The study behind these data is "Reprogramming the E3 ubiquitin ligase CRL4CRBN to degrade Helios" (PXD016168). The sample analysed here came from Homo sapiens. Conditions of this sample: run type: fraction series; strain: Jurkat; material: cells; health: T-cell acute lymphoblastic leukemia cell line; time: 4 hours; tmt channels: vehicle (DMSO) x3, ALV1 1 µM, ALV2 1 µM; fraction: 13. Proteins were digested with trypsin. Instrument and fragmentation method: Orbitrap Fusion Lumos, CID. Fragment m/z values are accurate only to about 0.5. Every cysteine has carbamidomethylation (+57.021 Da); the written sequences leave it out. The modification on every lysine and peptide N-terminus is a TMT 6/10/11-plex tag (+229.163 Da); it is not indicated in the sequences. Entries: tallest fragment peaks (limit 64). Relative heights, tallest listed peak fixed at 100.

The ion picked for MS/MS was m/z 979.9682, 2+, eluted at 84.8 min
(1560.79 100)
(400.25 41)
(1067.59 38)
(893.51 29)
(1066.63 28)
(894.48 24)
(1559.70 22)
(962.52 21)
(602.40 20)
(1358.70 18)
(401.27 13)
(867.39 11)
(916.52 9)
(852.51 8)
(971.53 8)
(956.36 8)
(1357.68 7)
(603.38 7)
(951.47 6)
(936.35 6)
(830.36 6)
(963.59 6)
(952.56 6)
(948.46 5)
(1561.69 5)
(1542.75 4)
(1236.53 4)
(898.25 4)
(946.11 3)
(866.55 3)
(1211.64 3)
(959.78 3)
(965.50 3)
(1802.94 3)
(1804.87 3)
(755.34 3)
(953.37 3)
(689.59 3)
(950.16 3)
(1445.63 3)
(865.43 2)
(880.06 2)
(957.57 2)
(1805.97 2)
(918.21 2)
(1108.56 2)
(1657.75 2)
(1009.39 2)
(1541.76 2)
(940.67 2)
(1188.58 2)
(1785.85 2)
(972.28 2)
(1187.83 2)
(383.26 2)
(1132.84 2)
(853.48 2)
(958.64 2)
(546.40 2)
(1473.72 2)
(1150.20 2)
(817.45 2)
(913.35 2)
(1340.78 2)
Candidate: GISDSYVDGSSFDPQR (likely, 75%)
Fragment matches: 400.25 = y3; 401.27 = y3 isotope; 602.40 = b4; 603.38 = b4 isotope; 689.59 = b5; 852.51 = b6; 853.48 = b6 isotope; 893.51 = y8; 951.47 = b7; 1066.63 = b8; 1357.68 = y12; 1559.70 = y14